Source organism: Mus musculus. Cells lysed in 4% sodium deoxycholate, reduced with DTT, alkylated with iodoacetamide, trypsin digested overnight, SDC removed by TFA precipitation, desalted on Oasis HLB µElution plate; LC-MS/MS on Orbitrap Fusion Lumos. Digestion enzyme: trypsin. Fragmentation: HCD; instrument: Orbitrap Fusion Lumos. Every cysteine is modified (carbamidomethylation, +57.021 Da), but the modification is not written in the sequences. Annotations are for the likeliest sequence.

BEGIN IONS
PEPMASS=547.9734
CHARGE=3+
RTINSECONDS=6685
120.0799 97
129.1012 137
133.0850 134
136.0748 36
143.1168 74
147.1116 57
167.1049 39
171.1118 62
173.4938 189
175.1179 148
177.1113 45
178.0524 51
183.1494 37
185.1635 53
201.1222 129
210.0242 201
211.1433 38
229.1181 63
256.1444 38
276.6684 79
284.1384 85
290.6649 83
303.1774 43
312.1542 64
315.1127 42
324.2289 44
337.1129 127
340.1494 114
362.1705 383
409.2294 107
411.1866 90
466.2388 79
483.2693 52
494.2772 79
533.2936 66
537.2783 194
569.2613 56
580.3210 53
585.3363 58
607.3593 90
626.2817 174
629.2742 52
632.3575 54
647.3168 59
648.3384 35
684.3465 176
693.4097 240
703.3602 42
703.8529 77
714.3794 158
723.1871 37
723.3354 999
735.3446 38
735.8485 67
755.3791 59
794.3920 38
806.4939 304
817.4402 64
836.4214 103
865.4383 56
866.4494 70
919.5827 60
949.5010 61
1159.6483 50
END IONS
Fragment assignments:
y1 +R 175.12
y3 +PH 409.23
y4 +C 569.26
y5 +G 626.28
y6 +P 723.34
y6(2+) 362.17
y7 +L 836.42
y8 +I 949.50
y10 +PL 1159.65
b4 483.27
b5 +P 580.32
b5(2+) 290.66
b6 +L 693.41
b7 +I 806.49
b8 +L 919.58
b4-17 466.24
int(PL-28) 183.15
int(PL) 211.14
int(PW-28) 256.14
int(PW) 284.14
int(PGC) 315.11
int(PLI) 324.23
int(PWPL) 494.28
int(PWPLI) 607.36
ID: KAPWPLILPGCPHR
Reliability: 99%
Runners-up: none
PTMs: only the fixed ones; Calculated mass: 1640.8973 Da; Precursor mass error: +0.6 ppm; Matched intensity: 51%; Backbone bonds with an ion: 9 of 13; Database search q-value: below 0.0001; Protein: Lysosomal acid phosphatase (Acp2, P24638); Precursor neutral mass: 1640.898 Da